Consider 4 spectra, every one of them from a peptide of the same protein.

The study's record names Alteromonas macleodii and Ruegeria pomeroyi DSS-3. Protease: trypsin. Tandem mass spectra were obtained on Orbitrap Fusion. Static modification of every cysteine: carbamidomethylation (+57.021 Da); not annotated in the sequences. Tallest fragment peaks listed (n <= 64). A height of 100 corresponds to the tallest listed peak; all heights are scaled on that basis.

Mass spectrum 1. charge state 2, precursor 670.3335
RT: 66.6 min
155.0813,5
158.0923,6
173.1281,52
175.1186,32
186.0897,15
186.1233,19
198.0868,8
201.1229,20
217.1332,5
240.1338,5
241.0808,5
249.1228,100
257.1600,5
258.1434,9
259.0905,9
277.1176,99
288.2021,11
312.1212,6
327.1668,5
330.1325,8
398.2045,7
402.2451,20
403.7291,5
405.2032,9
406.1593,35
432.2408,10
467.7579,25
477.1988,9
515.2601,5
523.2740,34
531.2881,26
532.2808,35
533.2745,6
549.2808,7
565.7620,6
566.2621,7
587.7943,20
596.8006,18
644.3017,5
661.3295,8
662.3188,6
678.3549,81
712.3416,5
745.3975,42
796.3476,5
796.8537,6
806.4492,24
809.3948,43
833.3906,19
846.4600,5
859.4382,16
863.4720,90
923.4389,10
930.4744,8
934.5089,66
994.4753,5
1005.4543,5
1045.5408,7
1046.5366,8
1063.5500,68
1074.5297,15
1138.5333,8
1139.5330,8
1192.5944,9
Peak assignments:
| m/z | ion |
|---|---|
| 175.1186 | y1 |
| 288.2021 | y2 |
| 402.2451 | y3 |
| 531.2881 | y4 |
| 678.3549 | y5 |
| 806.4492 | y6 |
| 403.7291 | y6^2 |
| 863.4720 | y7 |
| 432.2408 | y7^2 |
| 934.5089 | y8 |
| 467.7579 | y8^2 |
| 1063.5500 | y9 |
| 532.2808 | y9^2 |
| 1192.5944 | y10 |
| 596.8006 | y10^2 |
| 277.1176 | b2 |
| 406.1593 | b3 |
| 477.1988 | b4 |
| 662.3188 | b6 |
| 158.0923 | y1-NH3 |
| 1045.5408 | y9-H2O |
| 523.2740 | y9-H2O^2 |
| 587.7943 | y10-H2O^2 |
| 644.3017 | b6-H2O |
| 249.1228 | a2 |
| 661.3295 | prec-H2O^2 |
| 186.1233 | int GK |
| 241.0808 | int EE-H2O |
| 257.1600 | int AGK |
| 259.0905 | int EE |
| 1046.5366 | y9-H2O isotope |
Best candidate: FEEAGKFENLR
P(correct): 99%

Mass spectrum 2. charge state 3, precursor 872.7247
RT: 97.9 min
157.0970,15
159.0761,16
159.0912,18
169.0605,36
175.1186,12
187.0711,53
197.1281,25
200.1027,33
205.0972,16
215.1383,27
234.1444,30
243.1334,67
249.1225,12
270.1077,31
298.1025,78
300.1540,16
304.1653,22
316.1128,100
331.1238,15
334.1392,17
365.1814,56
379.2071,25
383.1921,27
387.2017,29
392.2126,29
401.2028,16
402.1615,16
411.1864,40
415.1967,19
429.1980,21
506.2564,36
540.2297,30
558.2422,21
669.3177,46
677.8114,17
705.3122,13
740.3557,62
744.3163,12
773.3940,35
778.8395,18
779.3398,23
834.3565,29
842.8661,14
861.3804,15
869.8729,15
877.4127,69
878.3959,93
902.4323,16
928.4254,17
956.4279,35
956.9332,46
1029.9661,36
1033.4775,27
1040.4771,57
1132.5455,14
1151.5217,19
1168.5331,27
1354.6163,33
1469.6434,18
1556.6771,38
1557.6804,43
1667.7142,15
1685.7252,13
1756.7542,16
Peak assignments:
| m/z | ion |
|---|---|
| 234.1444 | y2 |
| 392.2126 | y4 |
| 506.2564 | y5 |
| 669.3177 | y6 |
| 740.3557 | y7 |
| 877.4127 | y8 |
| 1040.4771 | y9 |
| 1168.5331 | y10 |
| 1354.6163 | y11 |
| 677.8114 | y11^2 |
| 1469.6434 | y12 |
| 1556.6771 | y13 |
| 778.8395 | y13^2 |
| 842.8661 | y14^2 |
| 878.3959 | y15^2 |
| 956.4279 | y17^2 |
| 1029.9661 | y18^2 |
| 187.0711 | b2 |
| 316.1128 | b3 |
| 429.1980 | b4 |
| 558.2422 | b5 |
| 705.3122 | b6 |
| 1151.5217 | y10-NH3 |
| 1667.7142 | y14-NH3 |
| 834.3565 | y14-NH3^2 |
| 869.8729 | y15-NH3^2 |
| 169.0605 | b2-H2O |
| 298.1025 | b3-H2O |
| 411.1864 | b4-H2O |
| 540.2297 | b5-H2O |
| 744.3163 | b7-H2O |
| 159.0761 | a2 |
| 401.2028 | a4 |
| 157.0970 | int GV |
| 200.1027 | int AQ |
| 205.0972 | int FG |
| 215.1383 | int EL-CO |
| 243.1334 | int EL |
| 300.1540 | int GEL |
| 304.1653 | int FGV |
| 331.1238 | int QSD |
| 334.1392 | int EFG |
| 402.1615 | int AQSD |
| 159.0912 | immonium W |
| 779.3398 | y13^2 isotope |
| 956.9332 | y17^2 isotope |
| 1557.6804 | y13 isotope |
Best candidate: EGELEFGVAQSDWQYHAYNGTSK
P(correct): 99%

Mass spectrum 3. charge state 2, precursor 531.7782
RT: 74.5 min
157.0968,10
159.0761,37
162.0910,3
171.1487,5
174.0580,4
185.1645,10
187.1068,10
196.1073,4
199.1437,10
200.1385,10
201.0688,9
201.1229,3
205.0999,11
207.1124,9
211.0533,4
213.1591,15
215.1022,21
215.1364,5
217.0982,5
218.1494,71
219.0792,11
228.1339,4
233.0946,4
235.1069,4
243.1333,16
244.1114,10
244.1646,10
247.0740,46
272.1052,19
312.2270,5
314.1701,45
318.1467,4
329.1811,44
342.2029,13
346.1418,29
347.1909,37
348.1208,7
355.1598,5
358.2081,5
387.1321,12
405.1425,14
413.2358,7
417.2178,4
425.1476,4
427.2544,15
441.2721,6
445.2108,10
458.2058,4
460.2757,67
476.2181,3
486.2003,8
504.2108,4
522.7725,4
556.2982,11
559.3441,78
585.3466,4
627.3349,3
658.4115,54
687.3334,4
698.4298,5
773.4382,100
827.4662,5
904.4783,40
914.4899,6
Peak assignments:
| m/z | ion |
|---|---|
| 218.1494 | y2 |
| 347.1909 | y3 |
| 460.2757 | y4 |
| 559.3441 | y5 |
| 658.4115 | y6 |
| 773.4382 | y7 |
| 904.4783 | y8 |
| 159.0761 | b2 |
| 405.1425 | b4 |
| 504.2108 | b5 |
| 200.1385 | y2-H2O |
| 201.1229 | y2-NH3 |
| 329.1811 | y3-H2O |
| 272.1052 | b3-H2O |
| 387.1321 | b4-H2O |
| 486.2003 | b5-H2O |
| 476.2181 | a5 |
| 522.7725 | prec-H2O^2 |
| 171.1487 | int VV-CO |
| 185.1645 | int VL-CO |
| 187.1068 | int DV-CO |
| 199.1437 | int VV |
| 205.0999 | int TM-CO |
| 213.1591 | int VL |
| 215.1022 | int DV |
| 215.1364 | int LE-CO |
| 219.0792 | int MD-CO |
| 233.0946 | int TM |
| 243.1333 | int LE |
| 247.0740 | int MD |
| 312.2270 | int VVL |
| 314.1701 | int DVV |
| 342.2029 | int VLE |
| 346.1418 | int MDV |
| 348.1208 | int TMD |
| 413.2358 | int VLEA |
| 427.2544 | int DVVL |
| 441.2721 | int VVLE |
| 445.2108 | int MDVV |
Best candidate: GTMDVVLEAK
P(correct): 99%

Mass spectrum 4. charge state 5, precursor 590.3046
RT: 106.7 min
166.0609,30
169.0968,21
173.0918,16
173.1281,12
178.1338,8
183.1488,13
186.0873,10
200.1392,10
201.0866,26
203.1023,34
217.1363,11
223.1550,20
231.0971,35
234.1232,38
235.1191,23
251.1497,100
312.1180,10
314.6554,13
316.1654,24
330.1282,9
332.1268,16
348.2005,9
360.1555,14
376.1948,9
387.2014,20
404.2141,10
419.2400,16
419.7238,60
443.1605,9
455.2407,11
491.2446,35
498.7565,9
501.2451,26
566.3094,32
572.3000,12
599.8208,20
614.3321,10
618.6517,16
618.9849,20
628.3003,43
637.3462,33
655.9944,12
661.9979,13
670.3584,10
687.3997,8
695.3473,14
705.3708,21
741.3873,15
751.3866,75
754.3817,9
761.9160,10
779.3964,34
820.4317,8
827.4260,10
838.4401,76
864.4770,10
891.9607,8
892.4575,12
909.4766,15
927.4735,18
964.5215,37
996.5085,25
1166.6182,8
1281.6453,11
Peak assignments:
| m/z | ion |
|---|---|
| 404.2141 | y4 |
| 491.2446 | y5 |
| 628.3003 | y6 |
| 314.6554 | y6^2 |
| 741.3873 | y7 |
| 838.4401 | y8 |
| 419.7238 | y8^2 |
| 909.4766 | y9 |
| 455.2407 | y9^2 |
| 996.5085 | y10 |
| 498.7565 | y10^2 |
| 1166.6182 | y12 |
| 1281.6453 | y13 |
| 705.3708 | y14^2 |
| 761.9160 | y15^2 |
| 827.4260 | y16^2 |
| 891.9607 | y17^2 |
| 927.4735 | y18^2 |
| 618.6517 | y18^3 |
| 695.3473 | y20^3 |
| 251.1497 | b2 |
| 348.2005 | b3 |
| 419.2400 | b4 |
| 566.3094 | b5 |
| 637.3462 | b6 |
| 751.3866 | b7 |
| 376.1948 | b7^2 |
| 864.4770 | b8 |
| 820.4317 | y8-H2O |
| 892.4575 | y9-NH3 |
| 223.1550 | a2 |
| 169.0968 | int PA |
| 173.0918 | int EA-CO |
| 186.0873 | int AN |
| 201.0866 | int EA |
| 203.1023 | int TE-CO |
| 231.0971 | int TE |
| 235.1191 | int HP |
| 312.1180 | int EAE-H2O |
| 316.1654 | int PAF |
| 330.1282 | int EAE |
| 332.1268 | int AEM |
| 387.2014 | int PAFA |
| 501.2451 | int PAFAN |
| 614.3321 | int PAFANL |
| 618.9849 | y18^3 isotope |
Best candidate: LHPAFANLTEAEMIKDGLSAPLHSGAEK
P(correct): 99%

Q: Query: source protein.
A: TRAP transporter solute receptor, TAXI family (SPO2187, Q5LRE3, Ruegeria pomeroyi).

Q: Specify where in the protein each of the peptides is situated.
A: EGELEFGVAQSDWQYHAYNGTSK (89-111), FEEAGKFENLR (112-122), GTMDVVLEAK (164-173), LHPAFANLTEAEMIKDGLSAPLHSGAEK (297-324).

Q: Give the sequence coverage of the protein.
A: 22% of the sequence (72 out of 333 residues).